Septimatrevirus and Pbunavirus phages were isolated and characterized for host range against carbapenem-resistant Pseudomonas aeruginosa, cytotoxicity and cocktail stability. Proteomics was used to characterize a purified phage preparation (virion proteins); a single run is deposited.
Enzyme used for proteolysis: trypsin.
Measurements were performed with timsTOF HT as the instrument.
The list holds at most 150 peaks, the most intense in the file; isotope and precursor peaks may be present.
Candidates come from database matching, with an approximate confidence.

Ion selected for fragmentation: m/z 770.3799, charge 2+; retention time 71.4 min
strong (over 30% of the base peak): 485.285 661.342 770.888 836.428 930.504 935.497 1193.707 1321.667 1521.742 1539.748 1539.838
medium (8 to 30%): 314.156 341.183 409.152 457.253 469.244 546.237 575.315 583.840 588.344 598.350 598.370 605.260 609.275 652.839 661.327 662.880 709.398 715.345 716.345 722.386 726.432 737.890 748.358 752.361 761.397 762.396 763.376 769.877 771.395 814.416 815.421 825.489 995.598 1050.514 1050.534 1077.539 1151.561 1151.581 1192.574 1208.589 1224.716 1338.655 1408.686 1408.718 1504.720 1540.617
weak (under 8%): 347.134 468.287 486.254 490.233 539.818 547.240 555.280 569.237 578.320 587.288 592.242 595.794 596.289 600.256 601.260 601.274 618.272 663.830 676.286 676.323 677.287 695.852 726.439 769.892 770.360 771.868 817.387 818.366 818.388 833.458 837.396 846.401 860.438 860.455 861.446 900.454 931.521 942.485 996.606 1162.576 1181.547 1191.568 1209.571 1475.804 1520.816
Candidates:
* MSIGTDVNFGEITR - confident, 99%
Calculated monoisotopic mass: 1538.7399 Da | Error: +3.5 ppm | Cleavages seen: 9 of 13 | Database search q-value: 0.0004 | Neutral mass: 1538.745 Da
Explained peaks: 314.16 b3-H2O; 490.23 b5; 575.32 y5; 595.79 y11-H2O++; 605.26 b6; 661.34 y12++; 695.85 y13-H2O++; 722.39 y6; 818.37 b8; 836.43 y7; 935.50 y8; 1050.51 y9; 1151.56 y10; 1191.57 y11-NH3; 1208.59 y11; 1321.67 y12; 1408.72 y13; 1539.75 precursor